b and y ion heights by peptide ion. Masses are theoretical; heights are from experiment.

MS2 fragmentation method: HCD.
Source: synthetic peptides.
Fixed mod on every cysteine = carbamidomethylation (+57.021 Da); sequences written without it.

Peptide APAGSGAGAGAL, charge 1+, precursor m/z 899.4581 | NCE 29
> 169.097 17 [b2]
> 203.139 5 [y2]
> 240.134 7 [b3]
> 297.156 11 [b4]
> 331.198 11 [y4]
> 384.188 19 [b5]
> 388.219 12 [y5]
> 441.209 42 [b6]
> 459.256 10 [y6]
> 512.246 78 [b7]
> 516.278 26 [y7]
> 569.268 64 [b8]
> 603.310 16 [y8]
> 640.305 100 [b9]
> 660.331 32 [y9]
> 697.326 52 [b10]
> 731.368 14 [y10]
> 768.363 71 [b11]
> 828.421 52 [y11]

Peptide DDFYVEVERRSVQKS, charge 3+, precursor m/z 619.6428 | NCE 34
> 106.050 4 [y1]
> 231.061 19 [b2]
> 234.145 4 [y2]
> 378.130 9 [b3]
> 430.757 10 [y7++]
> 495.278 1 [y8++]
> 541.193 1 [b4]
> 544.812 7 [y9++]
> 548.304 1 [y5]
> 609.333 13 [y10++]
> 658.868 65 [y11++]
> 704.405 1 [y6]
> 740.399 100 [y12++]
> 812.392 3 [b13++]
> 813.934 53 [y13++]
> 860.506 1 [y7]
> 871.447 7 [y14++]
> 876.439 6 [b14++]

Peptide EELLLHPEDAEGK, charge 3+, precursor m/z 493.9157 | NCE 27
> 147.113 3 [y1]
> 204.134 15 [y2]
> 259.092 8 [b2]
> 333.177 1 [y3]
> 372.177 2 [b3]
> 373.172 12 [y7++]
> 404.214 6 [y4]
> 441.701 61 [y8++]
> 485.261 1 [b4]
> 498.243 61 [y9++]
> 519.241 3 [y5]
> 554.785 97 [y10++]
> 611.327 59 [y11++]
> 648.284 3 [y6]
> 675.849 4 [y12++]
> 745.336 100 [y7]
> 882.395 8 [y8]
> 995.479 2 [y9]
> 1076.526 1 [b9]
> 1147.563 1 [b10]

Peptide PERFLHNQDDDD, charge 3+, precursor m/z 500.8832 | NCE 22
> 134.045 28 [y1]
> 249.072 9 [y2]
> 364.099 1 [y3]
> 390.711 3 [b6++]
> 447.733 2 [b7++]
> 511.762 5 [b8++]
> 569.275 8 [b9++]
> 626.789 30 [b10++]
> 643.356 1 [b5]
> 684.302 100 [b11++]
> 780.415 2 [b6]
> 894.458 1 [b7]

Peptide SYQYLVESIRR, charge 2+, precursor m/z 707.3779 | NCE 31
> 175.119 100 [y1]
> 251.103 34 [b2]
> 331.220 6 [y2]
> 379.161 71 [b3]
> 380.227 8 [y6++]
> 436.769 11 [y7++]
> 444.304 3 [y3]
> 518.301 26 [y8++]
> 531.336 48 [y4]
> 542.225 42 [b4]
> 582.330 55 [y9++]
> 655.309 23 [b5]
> 660.379 33 [y5]
> 663.862 18 [y10++]
> 754.377 10 [b6]
> 759.447 43 [y6]
> 872.531 33 [y7]
> 883.420 6 [b7]
> 1035.595 34 [y8]
> 1163.653 8 [y9]
> 1239.637 49 [b10]

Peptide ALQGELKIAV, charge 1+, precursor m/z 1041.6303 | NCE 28
> 185.128 2 [b2]
> 313.187 8 [b3]
> 370.208 4 [b4]
> 430.302 15 [y4]
> 499.251 29 [b5]
> 543.386 10 [y5]
> 612.335 34 [b6]
> 729.451 5 [y7]
> 740.430 24 [b7]
> 853.514 100 [b8]
> 857.509 2 [y8]
> 924.551 43 [b9]

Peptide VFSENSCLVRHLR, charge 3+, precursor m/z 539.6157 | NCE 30
> 175.119 3 [y1]
> 247.144 4 [b2]
> 288.203 1 [y2]
> 334.176 1 [b3]
> 425.262 1 [y3]
> 477.277 1 [y7++]
> 520.793 2 [y8++]
> 577.814 8 [y9++]
> 642.336 9 [y10++]
> 665.322 1 [b11++]
> 685.852 100 [y11++]
> 759.386 33 [y12++]

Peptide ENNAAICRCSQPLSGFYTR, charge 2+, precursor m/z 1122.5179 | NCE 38
> 175.119 77 [y1]
> 244.093 29 [b2]
> 276.167 11 [y2]
> 358.136 29 [b3]
> 429.173 32 [b4]
> 439.230 24 [y3]
> 500.210 29 [b5]
> 586.298 5 [y4]
> 643.320 22 [y5]
> 730.352 43 [y6]
> 843.436 8 [y7]
> 929.426 9 [b8]
> 940.489 100 [y8]
> 943.954 9 [y16++]
> 1057.997 30 [y18++]
> 1068.547 23 [y9]
> 1155.579 28 [y10]
> 1304.547 38 [b11]
> 1315.610 26 [y11]

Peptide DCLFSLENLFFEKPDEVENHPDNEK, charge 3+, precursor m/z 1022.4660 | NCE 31
> 147.113 3 [y1]
> 276.065 100 [b2]
> 389.149 51 [b3]
> 390.198 9 [y3]
> 427.194 2 [y7++]
> 505.225 3 [y4]
> 536.217 7 [b4]
> 602.278 44 [y5]
> 623.249 4 [b5]
> 711.810 5 [y12++]
> 736.333 3 [b6]
> 739.337 5 [y6]
> 775.858 7 [y13++]
> 840.379 3 [y14++]
> 853.380 8 [y7]
> 913.913 3 [y15++]
> 982.422 5 [y8]
> 987.447 8 [y16++]
> 1043.990 3 [y17++]
> 1092.503 6 [b9]
> 1165.532 9 [y19++]
> 1210.533 5 [y10]
> 1222.074 6 [y20++]
> 1265.590 16 [y21++]
> 1339.125 7 [y22++]
> 1395.667 5 [y23++]
> 1422.613 27 [y12]
> 1550.708 6 [y13]

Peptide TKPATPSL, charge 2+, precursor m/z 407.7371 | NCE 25
> 132.102 22 [y1]
> 219.134 14 [y2]
> 230.150 47 [b2]
> 298.674 9 [b6++]
> 316.187 100 [y3]
> 327.203 2 [b3]
> 342.190 5 [b7++]
> 357.213 1 [y7++]
> 398.240 7 [b4]
> 417.234 16 [y4]
> 499.287 24 [b5]
> 585.324 42 [y6]
> 596.340 2 [b6]
> 683.372 17 [b7]
> 713.419 4 [y7]